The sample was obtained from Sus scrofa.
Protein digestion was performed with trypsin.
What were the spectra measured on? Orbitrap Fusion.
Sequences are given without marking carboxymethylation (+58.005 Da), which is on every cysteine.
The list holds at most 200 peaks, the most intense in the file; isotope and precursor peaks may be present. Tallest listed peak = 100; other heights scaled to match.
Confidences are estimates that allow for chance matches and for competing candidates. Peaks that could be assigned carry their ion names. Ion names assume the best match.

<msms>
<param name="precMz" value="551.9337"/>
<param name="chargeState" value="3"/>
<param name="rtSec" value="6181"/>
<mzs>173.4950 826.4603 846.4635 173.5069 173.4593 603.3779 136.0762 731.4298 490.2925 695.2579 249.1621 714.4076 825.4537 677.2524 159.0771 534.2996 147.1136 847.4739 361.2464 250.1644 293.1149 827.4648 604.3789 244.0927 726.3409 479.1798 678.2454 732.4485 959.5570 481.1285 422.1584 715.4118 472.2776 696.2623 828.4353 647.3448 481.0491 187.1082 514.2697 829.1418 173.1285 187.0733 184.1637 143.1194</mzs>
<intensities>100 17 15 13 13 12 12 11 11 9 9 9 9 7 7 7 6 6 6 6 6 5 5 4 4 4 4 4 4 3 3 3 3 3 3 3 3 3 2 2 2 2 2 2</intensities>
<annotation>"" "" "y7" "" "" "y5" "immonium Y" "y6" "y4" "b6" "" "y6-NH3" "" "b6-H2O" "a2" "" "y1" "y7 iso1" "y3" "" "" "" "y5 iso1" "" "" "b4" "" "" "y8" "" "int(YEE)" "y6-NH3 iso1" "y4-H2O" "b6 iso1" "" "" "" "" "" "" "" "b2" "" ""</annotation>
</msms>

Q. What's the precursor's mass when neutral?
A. Taking the proton mass 1.00728 off the m/z and then multiplying by 3 gives 1652.779 Da.

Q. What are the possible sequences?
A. N[+0.9840]AYEESLDQLETLK - very strong, 98%

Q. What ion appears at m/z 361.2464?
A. At m/z 361.2464 the ion is y3, which denotes the last 3 residues (TLK), charge 1+.

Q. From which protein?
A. Myosin-2 (MYH2, Q9TV63), residues 1490 to 1503; number of other genes with the same peptide: 12.

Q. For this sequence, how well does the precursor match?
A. Theoretical m/z = 551.9333, thus error = +0.7 ppm.

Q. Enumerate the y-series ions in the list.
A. y1, y3, y4, y5, y6, y7 and y8.